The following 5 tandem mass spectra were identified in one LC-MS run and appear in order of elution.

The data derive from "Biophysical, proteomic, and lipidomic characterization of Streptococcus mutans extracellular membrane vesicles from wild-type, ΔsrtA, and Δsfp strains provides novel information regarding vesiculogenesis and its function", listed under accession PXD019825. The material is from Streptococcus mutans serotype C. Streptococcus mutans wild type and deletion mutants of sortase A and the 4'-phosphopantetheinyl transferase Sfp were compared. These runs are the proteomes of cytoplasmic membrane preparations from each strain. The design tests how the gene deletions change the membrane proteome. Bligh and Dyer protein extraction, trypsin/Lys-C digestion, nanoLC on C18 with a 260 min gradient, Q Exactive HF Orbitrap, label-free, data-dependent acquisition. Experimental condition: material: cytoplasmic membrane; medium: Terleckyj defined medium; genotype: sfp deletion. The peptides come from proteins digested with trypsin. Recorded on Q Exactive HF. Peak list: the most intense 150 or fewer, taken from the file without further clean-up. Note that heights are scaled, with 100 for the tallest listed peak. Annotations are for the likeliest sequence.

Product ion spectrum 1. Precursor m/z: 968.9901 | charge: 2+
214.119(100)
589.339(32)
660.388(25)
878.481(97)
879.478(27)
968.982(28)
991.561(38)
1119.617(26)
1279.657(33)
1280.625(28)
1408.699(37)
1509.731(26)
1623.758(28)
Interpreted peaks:
m/z 589.339: y5
m/z 660.388: y6
m/z 878.481: y8
m/z 991.561: y9
m/z 1119.617: y10
m/z 1279.657: y11
m/z 1408.699: y12
m/z 1509.731: y13
m/z 1623.758: y14
m/z 214.119: b2
m/z 879.478: y8 13C
Rank 1: VNVNTEC[+57.0215]QIAFANATRK as its M+1 isotope
Confidence: 99%

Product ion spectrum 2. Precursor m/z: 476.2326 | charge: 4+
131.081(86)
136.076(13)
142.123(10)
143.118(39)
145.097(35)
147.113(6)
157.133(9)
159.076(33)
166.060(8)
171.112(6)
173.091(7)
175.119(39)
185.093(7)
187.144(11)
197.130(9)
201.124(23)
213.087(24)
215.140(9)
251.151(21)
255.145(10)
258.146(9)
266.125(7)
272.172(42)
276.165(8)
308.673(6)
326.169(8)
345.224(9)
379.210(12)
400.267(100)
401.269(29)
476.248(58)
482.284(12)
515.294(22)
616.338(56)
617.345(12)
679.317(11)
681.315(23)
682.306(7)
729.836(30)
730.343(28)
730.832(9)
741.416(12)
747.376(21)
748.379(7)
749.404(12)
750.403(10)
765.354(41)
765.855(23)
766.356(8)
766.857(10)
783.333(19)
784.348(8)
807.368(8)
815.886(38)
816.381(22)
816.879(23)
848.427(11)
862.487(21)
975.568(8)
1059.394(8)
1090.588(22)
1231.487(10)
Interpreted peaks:
m/z 175.119: y1
m/z 272.172: y2
m/z 400.267: y3
m/z 515.294: y4
m/z 258.146: y4^2
m/z 616.338: y5
m/z 308.673: y5^2
m/z 747.376: y6
m/z 848.427: y7
m/z 679.317: y11^2
m/z 729.836: y12^2
m/z 765.354: y13^2
m/z 159.076: b2
m/z 815.886: b15^2
m/z 255.145: y2-17
m/z 807.368: b15-17^2
m/z 131.081: a2
m/z 145.097: int(TA-28)
m/z 173.091: int(TA)
m/z 187.144: int(IT-28)
m/z 197.130: int(IT-18)
m/z 215.140: int(IT)
m/z 401.269: y3 13C
m/z 617.345: y5 13C
m/z 730.343: y12^2 13C
m/z 748.379: y6 13C
m/z 765.855: y13^2 13C
m/z 766.356: y13^2 13C2
m/z 766.857: y13^2 13C3
m/z 816.381: b15^2 13C
m/z 816.879: b15^2 13C2
Rank 1: SAITATNMLETMTDKPR with a sodium ion in place of a proton (+21.982 Da); the site is not settled
Confidence: 90%

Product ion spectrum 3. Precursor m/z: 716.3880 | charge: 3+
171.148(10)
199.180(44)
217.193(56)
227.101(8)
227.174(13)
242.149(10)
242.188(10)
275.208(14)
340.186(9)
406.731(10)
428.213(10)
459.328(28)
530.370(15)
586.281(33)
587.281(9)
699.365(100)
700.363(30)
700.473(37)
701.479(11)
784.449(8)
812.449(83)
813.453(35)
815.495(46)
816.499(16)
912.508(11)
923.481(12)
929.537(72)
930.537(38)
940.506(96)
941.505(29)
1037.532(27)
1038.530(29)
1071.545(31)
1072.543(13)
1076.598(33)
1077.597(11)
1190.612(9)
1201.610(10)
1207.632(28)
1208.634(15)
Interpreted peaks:
m/z 275.208: y2
m/z 459.328: y4
m/z 530.370: y5
m/z 700.473: y7
m/z 815.495: y8
m/z 929.537: y9
m/z 1076.598: y10
m/z 1207.632: y11
m/z 586.281: b6
m/z 699.365: b7
m/z 812.449: b8
m/z 406.731: b8^2
m/z 940.506: b9
m/z 1071.545: b10
m/z 912.508: y9-17
m/z 1190.612: y11-17
m/z 923.481: b9-17
m/z 784.449: a8
m/z 199.180: int(LI-28)
m/z 227.101: int(PE)
m/z 227.174: int(LI)
m/z 242.149: int(IQ)
m/z 242.188: int(LK)
m/z 340.186: int(PEL)
m/z 587.281: b6 13C
m/z 700.363: b7 13C
m/z 701.479: y7 13C
m/z 813.453: b8 13C
m/z 816.499: y8 13C
m/z 930.537: y9 13C
m/z 941.505: b9 13C
m/z 1072.543: b10 13C
m/z 1077.597: y10 13C
m/z 1208.634: y11 13C
Rank 1: KGSSPELIQMFNN[+0.9840]GLAALKK
Confidence: 98%

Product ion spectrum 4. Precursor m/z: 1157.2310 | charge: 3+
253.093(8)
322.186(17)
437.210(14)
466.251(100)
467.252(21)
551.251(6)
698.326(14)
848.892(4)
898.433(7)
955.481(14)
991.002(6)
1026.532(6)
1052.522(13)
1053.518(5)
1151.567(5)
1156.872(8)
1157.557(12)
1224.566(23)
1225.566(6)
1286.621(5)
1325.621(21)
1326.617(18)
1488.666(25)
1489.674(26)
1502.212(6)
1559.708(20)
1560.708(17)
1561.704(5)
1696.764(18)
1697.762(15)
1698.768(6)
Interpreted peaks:
m/z 466.251: y4
m/z 1052.522: y9
m/z 1224.566: y11
m/z 1325.621: y12
m/z 1488.666: y13
m/z 1559.708: y14
m/z 1696.764: y15
m/z 848.892: y15^2
m/z 322.186: b3
m/z 437.210: b4
m/z 551.251: b5
m/z 698.326: b6
m/z 898.433: b8
m/z 1026.532: b9
m/z 253.093: int(HD)
m/z 467.252: y4 13C
m/z 1053.518: y9 13C
m/z 1225.566: y11 13C
m/z 1326.617: y12 13C
m/z 1489.674: y13 13C
m/z 1560.708: y14 13C
m/z 1561.704: y14 13C2
m/z 1697.762: y15 13C
m/z 1698.768: y15 13C2
Rank 1: ALHDNFSIKEGLMTTIHAYTGDQMVLDGPHR as its M+2 isotope
Confidence: 90%

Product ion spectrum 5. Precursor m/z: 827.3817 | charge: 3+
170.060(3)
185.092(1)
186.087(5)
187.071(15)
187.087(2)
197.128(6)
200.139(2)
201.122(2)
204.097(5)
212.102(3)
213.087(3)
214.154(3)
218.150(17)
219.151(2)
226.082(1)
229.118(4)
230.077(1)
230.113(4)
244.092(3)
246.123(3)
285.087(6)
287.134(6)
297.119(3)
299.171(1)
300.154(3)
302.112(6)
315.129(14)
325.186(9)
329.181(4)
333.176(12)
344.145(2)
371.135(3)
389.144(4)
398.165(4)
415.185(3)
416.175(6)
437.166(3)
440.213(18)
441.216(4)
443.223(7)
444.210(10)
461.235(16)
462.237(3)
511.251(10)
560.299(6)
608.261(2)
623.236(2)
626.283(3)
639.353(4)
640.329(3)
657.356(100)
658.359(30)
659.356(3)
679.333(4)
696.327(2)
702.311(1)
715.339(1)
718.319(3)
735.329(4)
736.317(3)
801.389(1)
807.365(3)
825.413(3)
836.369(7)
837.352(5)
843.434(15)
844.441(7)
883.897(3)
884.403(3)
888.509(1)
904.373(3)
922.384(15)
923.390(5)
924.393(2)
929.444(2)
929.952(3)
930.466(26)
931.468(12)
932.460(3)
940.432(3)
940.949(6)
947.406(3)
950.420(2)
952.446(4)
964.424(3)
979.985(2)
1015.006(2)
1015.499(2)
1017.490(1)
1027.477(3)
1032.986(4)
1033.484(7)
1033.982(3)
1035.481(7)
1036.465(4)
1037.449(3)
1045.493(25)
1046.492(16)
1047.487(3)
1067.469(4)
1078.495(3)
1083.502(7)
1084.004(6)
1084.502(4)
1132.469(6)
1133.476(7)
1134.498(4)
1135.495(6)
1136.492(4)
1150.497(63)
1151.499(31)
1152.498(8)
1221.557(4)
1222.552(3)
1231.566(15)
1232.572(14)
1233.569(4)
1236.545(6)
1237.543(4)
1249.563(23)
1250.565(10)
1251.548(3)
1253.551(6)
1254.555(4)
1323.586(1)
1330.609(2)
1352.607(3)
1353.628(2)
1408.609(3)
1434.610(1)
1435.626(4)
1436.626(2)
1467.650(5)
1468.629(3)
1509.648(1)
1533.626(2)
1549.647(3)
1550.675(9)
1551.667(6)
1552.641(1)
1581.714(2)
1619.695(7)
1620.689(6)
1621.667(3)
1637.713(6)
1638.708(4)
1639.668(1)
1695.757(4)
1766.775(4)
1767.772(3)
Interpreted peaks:
m/z 218.150: y2
m/z 333.176: y3
m/z 461.235: y4
m/z 560.299: y5
m/z 657.356: y6
m/z 329.181: y6^2
m/z 843.434: y7
m/z 930.466: y8
m/z 1045.493: y9
m/z 1231.566: y10
m/z 1695.757: y14
m/z 883.897: y15^2
m/z 940.432: y16^2
m/z 1032.986: y18^2
m/z 1083.502: y19^2
m/z 187.071: b2
m/z 315.129: b3
m/z 416.175: b4
m/z 922.384: b9
m/z 1035.481: b10
m/z 1150.497: b11
m/z 1249.563: b12
m/z 1550.675: b14
m/z 1637.713: b15
m/z 200.139: y2-18
m/z 201.122: y2-17
m/z 443.223: y4-18
m/z 444.210: y4-17
m/z 640.329: y6-17
m/z 1027.477: y9-18
m/z 297.119: b3-18
m/z 398.165: b4-18
m/z 696.327: b7-18
m/z 904.373: b9-18
m/z 1133.476: b11-17
m/z 1533.626: b14-17
m/z 1619.695: b15-18
m/z 287.134: a3
m/z 186.087: int(GQ)
m/z 197.128: int(PV)
m/z 212.102: int(QT-18)
m/z 229.118: int(LD)
m/z 230.113: int(QT)
m/z 244.092: int(QD)
m/z 299.171: int(GQI)
m/z 302.112: int(WD)
m/z 325.186: int(PVQ)
m/z 371.135: int(WDS-18)
m/z 389.144: int(WDS)
m/z 437.166: int(AD[+21.9819]LD)
m/z 440.213: int(PVQD)
m/z 511.251: int(PVQDA)
m/z 219.151: y2 13C
m/z 441.216: int(PVQD) 13C
m/z 462.237: y4 13C
m/z 658.359: y6 13C
m/z 844.441: y7 13C
m/z 884.403: y15^2 13C
m/z 923.390: b9 13C
m/z 924.393: b9 13C2
m/z 931.468: y8 13C
m/z 1033.484: y18^2 13C
m/z 1033.982: y18^2 13C2
m/z 1046.492: y9 13C
m/z 1047.487: y9 13C2
m/z 1084.004: y19^2 13C
m/z 1084.502: y19^2 13C2
m/z 1151.499: b11 13C
m/z 1152.498: b11 13C2
m/z 1232.572: y10 13C
m/z 1233.569: y10 13C2
m/z 1250.565: b12 13C
m/z 1551.667: b14 13C
m/z 1620.689: b15-18 13C
m/z 1638.708: b15 13C
Rank 1: DAQTGQIADLDVWDSWPVQDAK with a sodium ion in place of a proton (+21.982 Da) (unlocalised)
Confidence: 90%